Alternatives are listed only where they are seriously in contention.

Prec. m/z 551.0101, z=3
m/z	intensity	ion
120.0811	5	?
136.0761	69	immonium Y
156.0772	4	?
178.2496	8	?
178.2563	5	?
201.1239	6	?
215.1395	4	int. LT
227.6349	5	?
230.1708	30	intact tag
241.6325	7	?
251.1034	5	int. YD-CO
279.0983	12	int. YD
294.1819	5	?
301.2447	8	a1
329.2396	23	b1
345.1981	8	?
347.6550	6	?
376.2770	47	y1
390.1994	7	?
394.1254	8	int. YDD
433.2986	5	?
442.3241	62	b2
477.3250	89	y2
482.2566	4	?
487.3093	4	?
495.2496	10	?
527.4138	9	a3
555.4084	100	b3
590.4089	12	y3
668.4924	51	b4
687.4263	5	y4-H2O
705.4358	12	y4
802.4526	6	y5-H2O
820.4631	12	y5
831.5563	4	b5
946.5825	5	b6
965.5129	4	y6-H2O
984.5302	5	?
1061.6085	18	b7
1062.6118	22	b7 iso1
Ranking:
- (tmt)-VLIIYDDLTK(tmt) (99%)
Molecular formula: C72[13C]8H133N13[15N]2O21
Precursor mass error: +4.5 ppm
Share of listed intensity explained: 87%
Cleavages seen: 9 of 9
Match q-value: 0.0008
Measured neutral mass: 1650.008 Da
Termini: one end was not made by the enzyme
Residues the ladder does not order: none

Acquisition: Sampled organism(s): Desulfitobacterium hafniense DCB-2. Conditions of this sample: strain: DCB-2; material: cells; extract: OFF-Gel peptide fraction; fraction: 01. Protease: trypsin. The mass spectrometer used was Orbitrap Fusion Lumos, with HCD as the fragmentation method.